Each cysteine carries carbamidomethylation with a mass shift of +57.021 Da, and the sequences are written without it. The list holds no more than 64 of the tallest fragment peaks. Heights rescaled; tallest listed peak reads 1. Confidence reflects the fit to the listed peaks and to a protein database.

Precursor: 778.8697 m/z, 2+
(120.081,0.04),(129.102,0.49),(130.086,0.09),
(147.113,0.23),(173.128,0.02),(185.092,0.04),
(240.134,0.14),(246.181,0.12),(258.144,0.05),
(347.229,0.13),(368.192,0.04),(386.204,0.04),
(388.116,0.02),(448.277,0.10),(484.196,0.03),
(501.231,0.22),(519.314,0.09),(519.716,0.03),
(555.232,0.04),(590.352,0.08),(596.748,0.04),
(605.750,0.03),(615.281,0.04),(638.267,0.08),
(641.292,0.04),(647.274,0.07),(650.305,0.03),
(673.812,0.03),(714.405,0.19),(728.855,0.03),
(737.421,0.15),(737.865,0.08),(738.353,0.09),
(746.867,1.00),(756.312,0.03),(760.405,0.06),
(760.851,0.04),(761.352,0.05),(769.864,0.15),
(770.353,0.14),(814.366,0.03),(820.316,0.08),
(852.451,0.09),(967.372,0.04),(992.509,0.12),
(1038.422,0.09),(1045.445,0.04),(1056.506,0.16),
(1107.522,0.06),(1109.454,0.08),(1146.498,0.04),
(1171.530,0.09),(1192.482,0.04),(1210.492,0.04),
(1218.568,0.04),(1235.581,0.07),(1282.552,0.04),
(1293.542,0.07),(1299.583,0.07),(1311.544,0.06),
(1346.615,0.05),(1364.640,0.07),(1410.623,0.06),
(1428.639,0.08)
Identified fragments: 147.113 y1 +K; 246.181 y2 +V; 347.229 y3 +T; 448.277 y4 +T; 519.314 y5 +A; 590.352 y6 +A; 737.421 y7 +F; 852.451 y8 +D; 1056.506 y10 +GM(ox); 1171.530 y11 +D; 1299.583 y12 +Q; 650.305 y12²⁺; 1428.639 y13 +E; 258.144 b2 +KE; 386.204 b3 +Q; 501.231 b4 +D; 820.316 b7 +GM(ox)D; 967.372 b8 +F; 484.196 b8²⁺; 1038.422 b9 +A; 519.716 b9²⁺; 1109.454 b10 +A; 555.232 b10²⁺; 1210.492 b11 +T; 605.750 b11²⁺; 1311.544 b12 +T; 1410.623 b13 +V; 129.102 y1-H2O; 130.086 y1-NH3; 992.509 y10-CH4SO; 1282.552 y12-NH3; 641.292 y12-H2O²⁺; 1364.640 y13-CH4SO; 240.134 b2-H2O; 368.192 b3-H2O; 756.312 b7-CH4SO; 1192.482 b11-H2O; 596.748 b11-H2O²⁺; 1293.542 b12-H2O; 647.274 b12-H2O²⁺; 1346.615 b13-CH4SO; 746.867 p-CH4SO²⁺; 769.864 p-H2O²⁺; 770.353 p-NH3²⁺; 120.081 immonium F
Peptide candidates:
1. KEQDGM(ox)DFAATTVK (prob. 99%)
PTMs: oxidation on M6
Error: +3.9 ppm
Explained intensity: 83%
Specificity: one end was not made by the enzyme

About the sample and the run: Proteolytic enzyme: trypsin. Ion dissociation was performed by HCD.